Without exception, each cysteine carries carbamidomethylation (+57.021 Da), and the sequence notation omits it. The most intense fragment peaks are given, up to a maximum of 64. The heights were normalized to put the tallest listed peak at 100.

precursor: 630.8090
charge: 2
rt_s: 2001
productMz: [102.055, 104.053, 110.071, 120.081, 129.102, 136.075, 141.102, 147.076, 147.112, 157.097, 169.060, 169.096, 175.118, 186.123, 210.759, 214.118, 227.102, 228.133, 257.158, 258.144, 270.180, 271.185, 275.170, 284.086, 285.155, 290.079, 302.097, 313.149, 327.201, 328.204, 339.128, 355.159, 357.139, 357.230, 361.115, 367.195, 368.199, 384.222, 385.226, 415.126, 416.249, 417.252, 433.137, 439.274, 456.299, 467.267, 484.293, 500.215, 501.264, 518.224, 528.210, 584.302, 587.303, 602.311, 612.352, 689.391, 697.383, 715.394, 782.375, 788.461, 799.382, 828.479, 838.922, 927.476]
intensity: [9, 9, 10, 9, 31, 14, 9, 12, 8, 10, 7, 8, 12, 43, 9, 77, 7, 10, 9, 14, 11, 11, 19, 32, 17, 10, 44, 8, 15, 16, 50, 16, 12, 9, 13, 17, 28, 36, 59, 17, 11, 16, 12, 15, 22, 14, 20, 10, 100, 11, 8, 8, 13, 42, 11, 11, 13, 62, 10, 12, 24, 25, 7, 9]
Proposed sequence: EGDMLLTPEQK
ID confidence: 0.50
Could also be: EGDMILTPEQK (0.50)
Leucine and isoleucine cannot be told apart here.
Precursor neutral mass: 1259.603 Da
Labelled peaks (top candidate): 147.11 y1; 275.17 y2; 501.26 y4; 602.31 y5; 715.39 y6; 828.48 y7; 302.10 b3; 433.14 b4; 129.10 y1-H2O; 257.16 y2-H2O; 258.14 y2-NH3; 584.30 y5-H2O; 697.38 y6-H2O; 169.06 b2-H2O; 284.09 b3-H2O; 415.13 b4-H2O; 528.21 b5-H2O; 102.06 a1; 355.16 internal-PEQ; 104.05 imm M

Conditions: Sample from Actinia fragacea. Conditions of this sample: extract: SDT buffer protein extract, trypsin digest. Peptides were produced with trypsin as the protease. Mass spectrometer: Q Exactive HF. Fragmentation method: HCD.